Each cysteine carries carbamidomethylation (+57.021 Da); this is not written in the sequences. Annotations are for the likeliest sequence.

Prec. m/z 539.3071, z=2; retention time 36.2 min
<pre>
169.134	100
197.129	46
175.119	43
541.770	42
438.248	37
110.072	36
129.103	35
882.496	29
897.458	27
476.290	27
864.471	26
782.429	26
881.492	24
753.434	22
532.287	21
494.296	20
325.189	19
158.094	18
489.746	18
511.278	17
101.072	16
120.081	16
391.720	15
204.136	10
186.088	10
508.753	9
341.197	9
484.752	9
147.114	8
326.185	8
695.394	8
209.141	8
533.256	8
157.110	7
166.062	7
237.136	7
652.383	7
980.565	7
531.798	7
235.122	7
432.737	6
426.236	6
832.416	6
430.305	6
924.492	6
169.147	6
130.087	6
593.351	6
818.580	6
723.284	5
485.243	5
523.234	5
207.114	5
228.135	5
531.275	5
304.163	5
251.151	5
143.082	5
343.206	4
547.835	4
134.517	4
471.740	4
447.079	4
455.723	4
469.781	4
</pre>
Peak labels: 147.114 y1, 204.136 y2, 341.197 y3, 438.248 y4, 652.383 y6, 753.434 y7, 881.492 y8, 980.565 y9, 197.129 b2, 325.189 b3, 426.236 b4, 129.103 y1-H2O, 130.087 y1-NH3, 864.471 y8-NH3, 432.737 y8-NH3 2+, 169.134 a2, 101.072 imm Q, 110.072 imm H
Candidate sequences:
1. PVQTITPHGK (confident, 99%)
Mods: none
Elemental formula: C48H80N14O14
Mass error: +1.7 ppm
Bonds covered: 8 of 9
Source protein: Syntaxin-binding protein 5 (STXBP5, Q5T5C0)
Protein's organism: Homo sapiens
Measured neutral mass: 1076.600 Da
Stretches of unproven order: I5-T6

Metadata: The sample under study is from Homo sapiens. The sample: material: cells; extract: HLA class I bound peptides (immunoprecipitation); fraction: SCX fraction 2. Which fragmentation method? HCD.